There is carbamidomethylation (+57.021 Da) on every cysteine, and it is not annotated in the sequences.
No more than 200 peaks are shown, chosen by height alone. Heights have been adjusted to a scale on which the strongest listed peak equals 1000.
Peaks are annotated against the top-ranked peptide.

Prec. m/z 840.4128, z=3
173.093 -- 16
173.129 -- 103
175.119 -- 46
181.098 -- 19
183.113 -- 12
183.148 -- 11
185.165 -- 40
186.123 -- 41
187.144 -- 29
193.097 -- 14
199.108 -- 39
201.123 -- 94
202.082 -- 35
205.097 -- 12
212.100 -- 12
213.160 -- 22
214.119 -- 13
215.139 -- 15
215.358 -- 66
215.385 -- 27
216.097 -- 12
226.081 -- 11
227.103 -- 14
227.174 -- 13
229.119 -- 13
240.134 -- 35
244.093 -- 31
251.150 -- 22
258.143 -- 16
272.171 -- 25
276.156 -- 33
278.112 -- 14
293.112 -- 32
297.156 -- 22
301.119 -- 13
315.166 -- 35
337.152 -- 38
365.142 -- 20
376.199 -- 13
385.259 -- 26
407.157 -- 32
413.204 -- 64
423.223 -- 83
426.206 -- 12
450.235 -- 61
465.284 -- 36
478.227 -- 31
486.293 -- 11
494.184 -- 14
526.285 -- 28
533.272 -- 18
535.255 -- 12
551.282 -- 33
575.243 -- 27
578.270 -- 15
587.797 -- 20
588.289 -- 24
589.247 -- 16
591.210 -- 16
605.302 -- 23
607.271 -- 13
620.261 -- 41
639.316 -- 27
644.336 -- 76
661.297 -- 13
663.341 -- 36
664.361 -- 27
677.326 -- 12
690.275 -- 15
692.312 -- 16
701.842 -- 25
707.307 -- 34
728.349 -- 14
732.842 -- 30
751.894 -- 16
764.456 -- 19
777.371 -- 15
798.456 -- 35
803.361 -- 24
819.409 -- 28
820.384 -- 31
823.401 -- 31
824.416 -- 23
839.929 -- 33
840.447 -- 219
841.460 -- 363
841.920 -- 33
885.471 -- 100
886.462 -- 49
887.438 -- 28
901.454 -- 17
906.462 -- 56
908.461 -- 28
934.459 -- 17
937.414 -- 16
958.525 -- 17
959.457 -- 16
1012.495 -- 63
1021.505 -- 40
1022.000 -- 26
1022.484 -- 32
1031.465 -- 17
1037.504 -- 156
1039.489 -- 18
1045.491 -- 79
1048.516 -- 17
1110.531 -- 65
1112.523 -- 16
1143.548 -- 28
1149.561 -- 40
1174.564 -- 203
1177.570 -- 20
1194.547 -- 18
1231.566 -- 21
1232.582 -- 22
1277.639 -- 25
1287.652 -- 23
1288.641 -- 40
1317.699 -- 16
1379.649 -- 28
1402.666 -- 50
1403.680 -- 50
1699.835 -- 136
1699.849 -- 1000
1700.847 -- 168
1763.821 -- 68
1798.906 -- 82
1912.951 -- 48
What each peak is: 173.129: a2, 181.098: int(PT-H2O), 183.113: b2-H2O, 186.123: int(NV-CO), 199.108: int(PT), 201.123: b2, 202.082: int(SGG), 214.119: int(NV), 216.097: int(EN-CO), 226.081: int(EN-H2O), 229.119: int(DI), 240.134: b3-H2O, 244.093: int(EN), 251.150: int(IH), 258.143: b3, 276.156: y2, 278.112: int(GGY), 293.112: int(YE), 297.156: b4-H2O, 315.166: b4, 365.142: int(SGGY), 407.157: int(YEN), 413.204: int(PTVD), 423.223: y3, 450.235: a5, 478.227: b5, 526.285: int(PTVDI), 533.272: y4-H2O, 551.282: y4, 587.797: y9^2+, 607.271: b6, 644.336: y10^2+, 663.341: int(PTVDIH), 664.361: y5, 701.842: y11^2+, 803.361: b8-NH3, 820.384: b8, 906.462: y7, 1012.495: y17-H2O^2+, 1021.505: y17^2+, 1022.000: y17^2+ isotope, 1037.504: y8, 1174.564: y9, 1194.547: y21-H2O^2+, 1232.582: b12, 1287.652: y10, 1402.666: y11, 1403.680: y11 isotope, 1699.849: y14, 1700.847: y14 isotope, 1798.906: y15, 1912.951: y16
ID: LSGGYENVPTVDIHMNQIQFEK
Probability correct: 99%
Precursor mass error: +0.1 ppm
Backbone bonds with an ion: 16 of 21
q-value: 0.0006
Taxon: Danio rerio

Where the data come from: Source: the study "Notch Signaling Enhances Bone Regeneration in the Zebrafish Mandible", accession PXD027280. Sample from Danio rerio. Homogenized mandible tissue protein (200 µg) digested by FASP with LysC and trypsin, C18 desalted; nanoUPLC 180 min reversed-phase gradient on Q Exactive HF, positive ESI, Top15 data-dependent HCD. Recorded for this sample: material: regenerating mandible tissue. Digested with trypsin. The instrument used was Q Exactive HF. Where isotope peaks gave a fragment's charge, it was converted to its singly charged m/z.